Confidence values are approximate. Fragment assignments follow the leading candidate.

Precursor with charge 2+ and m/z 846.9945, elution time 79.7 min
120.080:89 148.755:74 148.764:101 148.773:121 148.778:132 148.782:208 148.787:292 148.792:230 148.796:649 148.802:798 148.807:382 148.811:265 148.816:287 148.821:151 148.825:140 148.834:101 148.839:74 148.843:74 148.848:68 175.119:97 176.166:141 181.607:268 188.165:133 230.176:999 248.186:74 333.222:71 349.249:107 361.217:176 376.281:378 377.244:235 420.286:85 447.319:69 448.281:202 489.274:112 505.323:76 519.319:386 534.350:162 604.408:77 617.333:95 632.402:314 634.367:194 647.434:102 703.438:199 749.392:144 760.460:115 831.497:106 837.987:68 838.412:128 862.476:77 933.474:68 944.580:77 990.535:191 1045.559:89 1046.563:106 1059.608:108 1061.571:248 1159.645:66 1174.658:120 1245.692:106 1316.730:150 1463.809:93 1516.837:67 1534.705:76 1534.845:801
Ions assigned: 376.28 y1, 505.32 y2, 634.37 y3, 749.39 y4, 862.48 y5, 990.54 y7, 1061.57 y8, 1174.66 y9, 1245.69 y10, 1316.73 y11, 377.24 b1, 448.28 b2, 519.32 b3, 632.40 b4, 703.44 b5, 760.46 b6, 831.50 b7, 944.58 b8, 1059.61 b9, 617.33 y3-NH3, 349.25 a1, 420.29 a2, 604.41 a4, 837.99 prec-H2O++, 120.08 imm(F)
Sequence: [+229.1629]-FAALAGAIDEEK[+229.1629] [0.99]
Formula: C71[13C]8H127N15[15N]2O23
Theoretical neutral mass: 1691.9500 Da
Precursor mass error: +14.4 ppm
Backbone bonds with an ion: 11 of 11
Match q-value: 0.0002
Protein: Delta-aminolevulinic acid dehydratase (hemB, P0ACB2)
Species: Escherichia coli
Order taken from the database: none

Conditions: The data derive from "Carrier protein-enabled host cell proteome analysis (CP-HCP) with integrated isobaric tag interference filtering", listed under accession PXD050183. Organism: Escherichia coli. Conditions of this sample: strain: DH5-alpha; material: cell lysate digest; medium: LB broth. The proteins were cleaved with trypsin. Acquired on Orbitrap Fusion with HCD.